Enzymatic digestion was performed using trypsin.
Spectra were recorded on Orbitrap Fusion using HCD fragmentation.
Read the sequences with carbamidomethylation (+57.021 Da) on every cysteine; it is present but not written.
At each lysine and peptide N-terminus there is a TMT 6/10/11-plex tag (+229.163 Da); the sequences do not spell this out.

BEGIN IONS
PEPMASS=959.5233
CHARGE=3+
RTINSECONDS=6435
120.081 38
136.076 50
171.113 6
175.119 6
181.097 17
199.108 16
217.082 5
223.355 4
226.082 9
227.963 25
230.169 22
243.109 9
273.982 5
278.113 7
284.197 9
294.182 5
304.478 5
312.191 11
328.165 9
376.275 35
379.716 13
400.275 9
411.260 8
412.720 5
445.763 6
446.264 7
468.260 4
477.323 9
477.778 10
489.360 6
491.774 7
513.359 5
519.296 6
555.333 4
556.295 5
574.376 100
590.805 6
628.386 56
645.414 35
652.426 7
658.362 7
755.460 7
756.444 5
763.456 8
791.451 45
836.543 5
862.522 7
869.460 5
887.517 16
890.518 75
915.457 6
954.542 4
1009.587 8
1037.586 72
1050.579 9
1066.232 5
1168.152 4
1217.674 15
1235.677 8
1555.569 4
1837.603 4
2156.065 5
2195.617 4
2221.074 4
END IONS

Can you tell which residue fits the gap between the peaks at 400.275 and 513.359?
A gap of 113.084 fits leucine or isoleucine (L/I), residue mass 113.084.

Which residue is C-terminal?
K (lysine).

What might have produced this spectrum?
GLLDYVFPTIVSEYYNQAPTK, confident, 99%

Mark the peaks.
120.081 (immonium F) | 136.076 (immonium Y) | 171.113 (int PT-CO) | 181.097 (int PT-H2O) | 199.108 (int PT) | 217.082 (int SE) | 230.169 (intact tag) | 243.109 (int NQ) | 278.113 (int YN) | 294.182 (int PTI-H2O) | 312.191 (int PTI) | 376.275 (y1) | 400.275 (b2) | 411.260 (int PTIV) | 477.323 (y2) | 513.359 (b3) | 574.376 (y3) | 628.386 (b4) | 645.414 (y4) | 755.460 (y5-H2O) | 756.444 (y5-NH3) | 763.456 (a5) | 791.451 (b5) | 862.522 (a6) | 887.517 (y6) | 890.518 (b6) | 1009.587 (a7) | 1037.586 (b7) | 1050.579 (y7) | 1217.674 (b9-H2O) | 1235.677 (b9)

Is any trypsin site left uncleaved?
It has none.

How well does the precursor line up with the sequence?
Theoretical m/z 959.5211; mass error +2.3 ppm.

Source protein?
Uncharacterized protein (BcDNA:RE21592, A0A0B4KI23), residues 23 to 43; number of other genes with the same peptide: 1.